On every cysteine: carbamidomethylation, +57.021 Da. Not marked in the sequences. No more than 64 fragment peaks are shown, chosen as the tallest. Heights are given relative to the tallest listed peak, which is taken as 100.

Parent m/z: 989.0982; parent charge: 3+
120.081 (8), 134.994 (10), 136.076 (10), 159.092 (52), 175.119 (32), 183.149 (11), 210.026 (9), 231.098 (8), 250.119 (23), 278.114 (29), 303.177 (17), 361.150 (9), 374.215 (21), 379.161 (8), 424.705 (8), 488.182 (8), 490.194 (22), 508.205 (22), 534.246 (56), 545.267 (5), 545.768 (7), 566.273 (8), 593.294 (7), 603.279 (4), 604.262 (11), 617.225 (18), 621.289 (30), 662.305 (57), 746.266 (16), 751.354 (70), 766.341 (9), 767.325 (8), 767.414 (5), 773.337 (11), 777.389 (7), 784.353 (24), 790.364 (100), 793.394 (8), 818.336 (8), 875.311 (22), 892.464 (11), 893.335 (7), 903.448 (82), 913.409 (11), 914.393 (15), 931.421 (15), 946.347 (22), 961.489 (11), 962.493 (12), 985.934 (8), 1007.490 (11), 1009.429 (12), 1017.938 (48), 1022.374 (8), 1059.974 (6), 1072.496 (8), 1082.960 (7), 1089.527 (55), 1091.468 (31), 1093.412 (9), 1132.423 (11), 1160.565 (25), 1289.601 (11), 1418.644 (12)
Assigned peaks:
- imm F, 120.08
- imm Y, 136.08
- imm W, 159.09
- y1, 175.12
- internal TE, 231.10
- a2, 250.12
- b2, 278.11
- y2, 303.18
- b3-H2O, 361.15
- y3, 374.22
- b3, 379.16
- internal PDM(ox)Q, 488.18
- b4-H2O, 490.19
- b4, 508.21
- y4, 534.25
- y8++, 545.27
- a5, 593.29
- b5-H2O, 603.28
- b5-NH3, 604.26
- internal PDM(ox)QE, 617.23
- b5, 621.29
- y5, 662.31
- internal PDM(ox)QEE, 746.27
- b6-H2O, 766.34
- b6-NH3, 767.33
- y6-NH3, 773.34
- b6, 784.35
- y6, 790.36
- y7, 903.45
- b7-H2O, 913.41
- b7-NH3, 914.39
- b7, 931.42
- y16-CH4SO++, 985.93
- y16-NH3++, 1009.43
- y16++, 1017.94
- y8-NH3, 1072.50
- y17-NH3++, 1082.96
- y8, 1089.53
- y17++, 1091.47
- y9, 1160.57
- y10, 1289.60
- y11, 1418.64
Putative peptide: NYTEIYFPDM(ox)QEEEAWLQQCAQR
Estimated confidence: 99%
Modifications: oxidation on M10; Elemental formula: C129H185N33O44S2; Error: +1.1 ppm; Intensity explained: 77%; Source protein: BEN domain-containing protein 3 (BEND3, Q5T5X7); Observed mass: 2964.273 Da; Stretches of unproven order: N1-Y2, P8-E12

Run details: Taxon: Homo sapiens. Digestion of the proteins employed trypsin. These are HCD spectra.